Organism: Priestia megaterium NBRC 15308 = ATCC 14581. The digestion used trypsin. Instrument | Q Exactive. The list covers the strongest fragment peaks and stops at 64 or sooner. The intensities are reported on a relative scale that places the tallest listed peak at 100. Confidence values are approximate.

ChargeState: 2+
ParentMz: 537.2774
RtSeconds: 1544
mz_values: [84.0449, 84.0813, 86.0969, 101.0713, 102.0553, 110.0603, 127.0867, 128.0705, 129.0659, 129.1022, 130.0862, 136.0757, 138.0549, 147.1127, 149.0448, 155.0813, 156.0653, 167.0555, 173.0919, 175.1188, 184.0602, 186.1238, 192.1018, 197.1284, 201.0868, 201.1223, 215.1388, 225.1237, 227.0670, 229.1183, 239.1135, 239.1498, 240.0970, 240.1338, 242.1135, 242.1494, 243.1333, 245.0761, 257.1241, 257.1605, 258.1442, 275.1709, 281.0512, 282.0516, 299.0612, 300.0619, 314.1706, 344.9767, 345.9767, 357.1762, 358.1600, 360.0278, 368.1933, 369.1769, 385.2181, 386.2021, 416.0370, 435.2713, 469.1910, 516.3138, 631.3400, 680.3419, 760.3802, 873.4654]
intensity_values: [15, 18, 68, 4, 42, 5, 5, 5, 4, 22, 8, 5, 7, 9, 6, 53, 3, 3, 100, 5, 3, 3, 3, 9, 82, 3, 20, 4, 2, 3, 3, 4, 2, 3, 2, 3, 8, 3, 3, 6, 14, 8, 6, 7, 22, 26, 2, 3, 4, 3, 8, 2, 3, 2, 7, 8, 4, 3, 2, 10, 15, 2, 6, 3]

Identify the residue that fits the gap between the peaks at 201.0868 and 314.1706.
Between the peaks lies a gap of 113.0838, matching leucine or isoleucine (L/I), for which the residue mass is 113.0841.

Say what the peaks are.
| m/z | ion |
|---|---|
| 147.11 | y1 |
| 275.17 | y2 |
| 516.31 | y4 |
| 631.34 | y5 |
| 760.38 | y6 |
| 873.47 | y7 |
| 201.09 | b2 |
| 314.17 | b3 |
| 129.10 | y1-H2O |
| 130.09 | y1-NH3 |
| 257.16 | y2-H2O |
| 258.14 | y2-NH3 |
| 385.22 | y3-H2O |
| 386.20 | y3-NH3 |
| 173.09 | a2 |
| 201.12 | int(DL-CO) |
| 215.14 | int(EL-CO) |
| 225.12 | int(EL-H2O) |
| 227.07 | int(ED-H2O) |
| 229.12 | int(DL) |
| 242.15 | int(LQ) |
| 243.13 | int(EL) |
| 245.08 | int(ED) |
| 257.12 | int(QQ) |
| 357.18 | int(DLQ) |
| 358.16 | int(LED) |
| 84.04 | imm(E-H2O) |
| 84.08 | imm(K-NH3) |
| 86.10 | imm(L/I) |
| 101.07 | imm(Q) |
| 102.06 | imm(E) |

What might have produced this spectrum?
#1 AELEDLQQK, 99%